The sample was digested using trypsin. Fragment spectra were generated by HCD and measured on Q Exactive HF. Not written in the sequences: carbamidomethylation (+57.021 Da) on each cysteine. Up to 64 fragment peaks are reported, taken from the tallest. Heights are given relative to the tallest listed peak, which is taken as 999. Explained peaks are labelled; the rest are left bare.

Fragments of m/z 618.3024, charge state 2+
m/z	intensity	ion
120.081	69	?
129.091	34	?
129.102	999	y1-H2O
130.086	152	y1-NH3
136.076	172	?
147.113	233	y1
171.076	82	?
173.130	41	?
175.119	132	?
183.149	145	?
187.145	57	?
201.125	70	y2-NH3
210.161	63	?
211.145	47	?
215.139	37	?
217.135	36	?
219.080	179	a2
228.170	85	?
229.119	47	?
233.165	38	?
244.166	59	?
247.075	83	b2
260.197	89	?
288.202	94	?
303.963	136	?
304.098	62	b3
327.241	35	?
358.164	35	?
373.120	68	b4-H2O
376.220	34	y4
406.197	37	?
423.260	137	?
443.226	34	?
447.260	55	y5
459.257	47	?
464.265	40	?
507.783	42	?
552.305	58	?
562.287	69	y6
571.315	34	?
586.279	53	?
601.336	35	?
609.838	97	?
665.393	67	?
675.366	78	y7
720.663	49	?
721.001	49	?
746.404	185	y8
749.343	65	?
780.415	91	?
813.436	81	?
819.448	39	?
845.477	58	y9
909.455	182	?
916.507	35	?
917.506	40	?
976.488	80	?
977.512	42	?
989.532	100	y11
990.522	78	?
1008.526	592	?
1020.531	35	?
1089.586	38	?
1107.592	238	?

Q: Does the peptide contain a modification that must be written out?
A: None.

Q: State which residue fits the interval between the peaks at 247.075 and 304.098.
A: The separation is 57.023, consistent with glycine (G) at residue mass 57.021.

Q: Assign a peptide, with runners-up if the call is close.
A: DMGSVALDAGTAK
Reliability: almost certain
Probably mixed in: KVVEDIEYLK [z=2] - b2 at 228.170; y2 at 260.197; b3 at 327.241; y3 at 423.260; y4 at 552.305; y5 at 665.393; y6 at 780.415; b7 at 813.436; y7 at 909.455; y8 at 1008.526; b9 at 1089.586; y9 at 1107.592